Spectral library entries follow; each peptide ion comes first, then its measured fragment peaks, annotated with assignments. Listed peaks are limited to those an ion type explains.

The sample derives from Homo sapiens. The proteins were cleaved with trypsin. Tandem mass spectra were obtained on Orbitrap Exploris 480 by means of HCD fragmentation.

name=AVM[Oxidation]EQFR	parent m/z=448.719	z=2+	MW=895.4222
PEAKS
(120.081 13) = immonium F
(143.118 100) = a2
(171.113 30) = b2
(175.119 20) = y1
(318.148 7) = b3
(322.188 9) = y2
(331.667 22) = y5-CH4SO²⁺
(363.666 18) = y5²⁺
(381.201 10) = y6-CH4SO²⁺
(413.200 17) = y6²⁺
(416.719 15) = precursor-CH4SO²⁺
(579.289 40) = y4
(662.326 41) = y5-CH4SO
(726.324 89) = y5
//
Certainty: probable, 95%